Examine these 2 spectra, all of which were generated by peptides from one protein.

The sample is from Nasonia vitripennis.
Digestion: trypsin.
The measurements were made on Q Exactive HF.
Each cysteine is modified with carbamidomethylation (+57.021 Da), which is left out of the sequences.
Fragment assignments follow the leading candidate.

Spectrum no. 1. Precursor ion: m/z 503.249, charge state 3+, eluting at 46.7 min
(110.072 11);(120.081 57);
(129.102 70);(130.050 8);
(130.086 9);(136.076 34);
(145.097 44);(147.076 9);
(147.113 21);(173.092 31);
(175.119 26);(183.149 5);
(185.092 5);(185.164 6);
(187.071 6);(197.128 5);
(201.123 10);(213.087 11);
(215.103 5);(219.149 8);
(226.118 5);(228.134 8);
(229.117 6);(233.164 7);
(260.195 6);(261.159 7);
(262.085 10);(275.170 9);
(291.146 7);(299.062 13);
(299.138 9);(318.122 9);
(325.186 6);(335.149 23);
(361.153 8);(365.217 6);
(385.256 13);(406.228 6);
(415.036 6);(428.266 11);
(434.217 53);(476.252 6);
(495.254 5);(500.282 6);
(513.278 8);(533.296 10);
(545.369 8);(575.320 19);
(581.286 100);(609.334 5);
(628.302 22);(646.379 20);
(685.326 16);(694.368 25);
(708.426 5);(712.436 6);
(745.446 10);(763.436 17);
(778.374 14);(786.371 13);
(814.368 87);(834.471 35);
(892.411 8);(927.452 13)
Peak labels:
y1	175.12
y2	335.15
y3	434.22
y4	581.29
y4++	291.15
y5	694.37
b5	513.28
b6	628.30
b7	685.33
b8	814.37
b9	927.45
y2-NH3	318.12
a8	786.37
internal GE	187.07
internal IF-CO	233.16
internal IF	261.16
immonium F	120.08
Putative IDs:
* GGRLEDGEIFVCR [99%]

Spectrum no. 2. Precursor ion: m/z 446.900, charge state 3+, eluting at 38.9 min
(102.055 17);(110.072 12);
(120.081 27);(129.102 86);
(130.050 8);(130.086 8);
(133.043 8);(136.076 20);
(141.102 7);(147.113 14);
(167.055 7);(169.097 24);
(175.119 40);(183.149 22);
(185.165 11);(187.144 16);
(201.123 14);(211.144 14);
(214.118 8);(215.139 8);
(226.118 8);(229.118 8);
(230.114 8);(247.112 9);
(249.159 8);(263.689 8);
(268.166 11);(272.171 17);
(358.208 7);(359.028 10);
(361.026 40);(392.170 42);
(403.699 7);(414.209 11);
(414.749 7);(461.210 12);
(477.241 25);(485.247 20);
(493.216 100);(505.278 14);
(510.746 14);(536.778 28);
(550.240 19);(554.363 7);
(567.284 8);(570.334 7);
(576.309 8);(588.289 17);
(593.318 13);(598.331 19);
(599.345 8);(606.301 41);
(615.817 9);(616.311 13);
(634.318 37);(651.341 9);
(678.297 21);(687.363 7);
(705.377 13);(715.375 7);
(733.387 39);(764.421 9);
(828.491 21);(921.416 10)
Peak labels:
y1	175.12
y3	392.17
y4	493.22
y4++	247.11
y5	606.30
b3	358.21
b4	505.28
b5	634.32
b6	733.39
y5-H2O	588.29
y6-H2O	687.36
b5-H2O	616.31
b6-H2O	715.38
immonium E	102.06
immonium F	120.08
immonium C(cam)	133.04
Putative IDs:
* KTQFEVLTGCR [99%]

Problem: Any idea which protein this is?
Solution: Farnesoic acid O-methyl transferase domain-containing protein (100123099, A0A7M7G815).

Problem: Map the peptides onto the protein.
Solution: GGRLEDGEIFVCR (363-375), KTQFEVLTGCR (408-418).

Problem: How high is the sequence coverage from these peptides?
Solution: 24 of 550 residues, which is 4%.